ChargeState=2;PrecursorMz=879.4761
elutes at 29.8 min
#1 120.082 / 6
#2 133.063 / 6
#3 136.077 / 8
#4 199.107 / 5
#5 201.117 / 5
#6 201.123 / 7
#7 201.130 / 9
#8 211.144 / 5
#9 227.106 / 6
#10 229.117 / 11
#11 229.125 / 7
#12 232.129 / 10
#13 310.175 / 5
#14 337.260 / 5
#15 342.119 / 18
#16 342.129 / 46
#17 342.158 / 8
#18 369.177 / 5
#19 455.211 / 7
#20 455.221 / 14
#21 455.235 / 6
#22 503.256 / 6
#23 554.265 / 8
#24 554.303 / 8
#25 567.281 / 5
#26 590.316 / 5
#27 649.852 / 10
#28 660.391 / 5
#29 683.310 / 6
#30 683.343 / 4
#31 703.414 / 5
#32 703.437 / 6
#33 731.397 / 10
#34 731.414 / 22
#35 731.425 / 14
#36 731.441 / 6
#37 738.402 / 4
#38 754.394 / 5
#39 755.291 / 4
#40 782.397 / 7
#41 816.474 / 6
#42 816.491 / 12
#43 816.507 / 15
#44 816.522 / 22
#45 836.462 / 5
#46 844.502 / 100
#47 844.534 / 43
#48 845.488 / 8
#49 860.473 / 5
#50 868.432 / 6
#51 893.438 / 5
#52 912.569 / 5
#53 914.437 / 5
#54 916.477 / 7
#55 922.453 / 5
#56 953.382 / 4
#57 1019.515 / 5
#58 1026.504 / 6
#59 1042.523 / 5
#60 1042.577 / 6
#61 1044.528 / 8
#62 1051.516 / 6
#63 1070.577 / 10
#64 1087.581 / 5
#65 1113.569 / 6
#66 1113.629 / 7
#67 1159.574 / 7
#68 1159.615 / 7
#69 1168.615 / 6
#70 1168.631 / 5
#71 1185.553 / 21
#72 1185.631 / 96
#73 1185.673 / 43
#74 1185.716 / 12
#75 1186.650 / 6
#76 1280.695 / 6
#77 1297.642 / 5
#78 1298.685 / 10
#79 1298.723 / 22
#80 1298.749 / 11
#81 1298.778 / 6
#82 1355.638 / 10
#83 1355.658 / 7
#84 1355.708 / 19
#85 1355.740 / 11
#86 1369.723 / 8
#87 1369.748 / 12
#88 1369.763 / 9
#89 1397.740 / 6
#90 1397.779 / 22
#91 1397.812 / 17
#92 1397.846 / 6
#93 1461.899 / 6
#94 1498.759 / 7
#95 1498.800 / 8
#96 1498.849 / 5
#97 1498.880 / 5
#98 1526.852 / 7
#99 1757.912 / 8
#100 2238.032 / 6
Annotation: {"133.06": "y1", "136.08": "imm(Y)", "232.13": "y2", "342.13": "internal PED", "455.21": "internal LPED", "649.85": "b12 2+", "660.39": "b6", "731.43": "b7", "816.51": "a8", "844.50": "b8", "914.44": "y8", "1168.62": "b11-NH3", "1185.63": "b11", "1280.70": "b12-H2O", "1298.72": "b12", "1397.78": "b13", "1498.80": "y13-H2O"}
Peptide matches:
1. IGARVYALPEDLVEVN (99%)
Calculated mass: 1756.9359 Da; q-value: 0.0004; Protein: Plastin-2 (LCP1, P13796); Taxon: Homo sapiens; Observed mass: 1756.938 Da

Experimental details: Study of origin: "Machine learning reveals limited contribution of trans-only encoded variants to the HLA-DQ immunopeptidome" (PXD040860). The analysed material came from Homo sapiens. Experimental condition: run type: fraction series; strain: IHW09090; material: HLA-homozygous B lymphoblastoid cells; medium: RPMI with 15% fetal bovine serum and sodium pyruvate; extract: HLA-DQ-bound peptides (SPVL3 antibody affinity eluate); fraction: RP-HPLC fraction 23. The workflow contained no protease digestion step. Instrument used: TripleTOF 5600.